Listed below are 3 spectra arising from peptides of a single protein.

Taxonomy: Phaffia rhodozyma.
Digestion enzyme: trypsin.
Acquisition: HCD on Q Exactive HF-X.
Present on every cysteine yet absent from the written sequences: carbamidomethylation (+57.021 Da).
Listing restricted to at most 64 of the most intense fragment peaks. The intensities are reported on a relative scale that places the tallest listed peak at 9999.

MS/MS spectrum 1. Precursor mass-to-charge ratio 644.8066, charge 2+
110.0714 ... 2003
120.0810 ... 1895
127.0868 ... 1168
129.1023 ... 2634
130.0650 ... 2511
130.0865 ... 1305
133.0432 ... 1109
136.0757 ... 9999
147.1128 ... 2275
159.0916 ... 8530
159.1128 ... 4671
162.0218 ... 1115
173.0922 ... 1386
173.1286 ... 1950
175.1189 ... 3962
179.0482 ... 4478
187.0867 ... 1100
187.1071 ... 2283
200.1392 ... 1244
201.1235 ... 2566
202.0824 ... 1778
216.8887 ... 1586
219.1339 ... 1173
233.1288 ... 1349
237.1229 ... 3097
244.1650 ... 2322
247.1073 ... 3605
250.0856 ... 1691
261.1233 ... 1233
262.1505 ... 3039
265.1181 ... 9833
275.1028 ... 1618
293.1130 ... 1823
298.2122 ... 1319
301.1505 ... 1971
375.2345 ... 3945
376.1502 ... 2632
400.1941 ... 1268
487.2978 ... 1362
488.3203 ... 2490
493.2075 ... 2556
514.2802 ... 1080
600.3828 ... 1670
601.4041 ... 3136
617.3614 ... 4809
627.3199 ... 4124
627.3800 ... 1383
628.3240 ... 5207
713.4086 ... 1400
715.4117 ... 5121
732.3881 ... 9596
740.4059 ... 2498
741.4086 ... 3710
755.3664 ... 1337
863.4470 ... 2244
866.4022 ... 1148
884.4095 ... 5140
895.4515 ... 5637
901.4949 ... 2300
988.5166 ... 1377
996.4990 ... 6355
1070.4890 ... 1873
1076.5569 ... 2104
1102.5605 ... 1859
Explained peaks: imm(Y) 136.0757; a2 265.1181; y6 732.3881; y8 996.4990; y7 895.4515; y5 617.3614; y1 175.1189; y3 375.2345; y2 262.1505; b3-H2O 376.1502; y4 488.3203; b2 293.1130; b2-H2O 275.1028
Ranking:
* EYTYDELLSR [99%]
Apparently also in the isolation window: SVNSWDIVVNR [z=2] - b2 187.1071; b3 301.1505; y4 487.2978; y5 600.3828; y6 715.4117; y8 988.5166; y9 1102.5605

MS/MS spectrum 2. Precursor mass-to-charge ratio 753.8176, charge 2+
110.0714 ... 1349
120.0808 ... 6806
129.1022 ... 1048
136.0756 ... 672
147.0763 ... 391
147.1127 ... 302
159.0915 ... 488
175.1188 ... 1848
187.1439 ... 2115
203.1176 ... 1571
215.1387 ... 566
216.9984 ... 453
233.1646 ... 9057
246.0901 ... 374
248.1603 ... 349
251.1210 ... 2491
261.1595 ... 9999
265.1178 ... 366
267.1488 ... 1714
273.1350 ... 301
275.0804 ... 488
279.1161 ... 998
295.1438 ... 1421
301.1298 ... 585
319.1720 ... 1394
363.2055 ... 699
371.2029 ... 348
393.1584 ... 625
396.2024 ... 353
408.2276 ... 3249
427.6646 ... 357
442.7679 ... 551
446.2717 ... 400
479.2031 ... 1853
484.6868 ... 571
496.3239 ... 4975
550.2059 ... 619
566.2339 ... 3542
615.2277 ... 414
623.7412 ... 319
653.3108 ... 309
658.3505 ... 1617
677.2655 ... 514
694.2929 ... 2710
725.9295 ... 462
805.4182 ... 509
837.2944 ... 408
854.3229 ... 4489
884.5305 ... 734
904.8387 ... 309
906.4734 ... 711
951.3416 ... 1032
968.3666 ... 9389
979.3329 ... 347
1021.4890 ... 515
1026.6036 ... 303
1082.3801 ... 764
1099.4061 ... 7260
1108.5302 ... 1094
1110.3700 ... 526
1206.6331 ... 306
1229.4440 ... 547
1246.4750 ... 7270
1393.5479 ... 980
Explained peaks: b2 261.1595; y8 968.3666; a2 233.1646; y10 1246.4750; y9 1099.4061; imm(F) 120.0808; y7 854.3229; y5 566.2339; b3 408.2276; y6 694.2929; int FM-CO 251.1210; y4 479.2031; y1 175.1188; int FF-CO 267.1488; int FF 295.1438; y3 319.1720; y8-NH3 951.3416; int FM 279.1161; y11 1393.5479; y9-NH3 1082.3801; int FMN 393.1584; y9(2+) 550.2059; y8(2+) 484.6868; y10-NH3 1229.4440; y6-NH3 677.2655; int NC 275.0804; y10-NH3(2+) 615.2277; y7-NH3 837.2944; int MN 246.0901; y7(2+) 427.6646; y10(2+) 623.7412; b5 653.3108
Ranking:
* IFFMNCQSCGSR [99%]

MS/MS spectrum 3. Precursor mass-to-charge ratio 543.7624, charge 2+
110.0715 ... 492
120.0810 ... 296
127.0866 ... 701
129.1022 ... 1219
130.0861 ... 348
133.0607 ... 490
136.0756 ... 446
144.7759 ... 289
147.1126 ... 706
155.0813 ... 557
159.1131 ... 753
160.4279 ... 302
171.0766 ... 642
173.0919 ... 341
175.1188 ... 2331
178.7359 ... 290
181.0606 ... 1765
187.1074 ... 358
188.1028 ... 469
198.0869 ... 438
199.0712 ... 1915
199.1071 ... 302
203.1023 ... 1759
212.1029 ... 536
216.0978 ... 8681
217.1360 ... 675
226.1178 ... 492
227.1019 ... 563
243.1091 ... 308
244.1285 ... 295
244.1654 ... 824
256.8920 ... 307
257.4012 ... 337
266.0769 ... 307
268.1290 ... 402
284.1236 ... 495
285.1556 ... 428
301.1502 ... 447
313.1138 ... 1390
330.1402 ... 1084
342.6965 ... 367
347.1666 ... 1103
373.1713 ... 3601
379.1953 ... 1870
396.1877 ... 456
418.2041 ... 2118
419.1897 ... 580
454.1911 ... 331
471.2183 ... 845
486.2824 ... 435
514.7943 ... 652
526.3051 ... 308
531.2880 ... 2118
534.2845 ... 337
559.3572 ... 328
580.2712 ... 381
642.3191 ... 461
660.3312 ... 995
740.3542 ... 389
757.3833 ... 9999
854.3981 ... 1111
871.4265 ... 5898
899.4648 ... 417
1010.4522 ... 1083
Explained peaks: y7 757.3833; b2 216.0978; y8 871.4265; y1 175.1188; y4 418.2041; y5 531.2880; b2-NH3 199.0712; y7(2+) 379.1953; b3-NH3 313.1138; y8-NH3 854.3981; y3 347.1666; b3 330.1402; y6 660.3312; int PE 227.1019; int NP 212.1029; a2 188.1028; y6-H2O 642.3191; b2-H2O 198.0869; b7 740.3542; int QN 243.1091; int PE-CO 199.1071
Ranking:
* SQNPELAGDR [99%]

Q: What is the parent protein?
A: Translation initiation factor 2, beta subunit (EIF-2beta) (A0A0F7SKF7).

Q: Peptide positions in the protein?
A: EYTYDELLSR (185-194), SQNPELAGDR (201-210), IFFMNCQSCGSR (308-319).

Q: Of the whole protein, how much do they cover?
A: 32 of 343 residues; coverage 9%.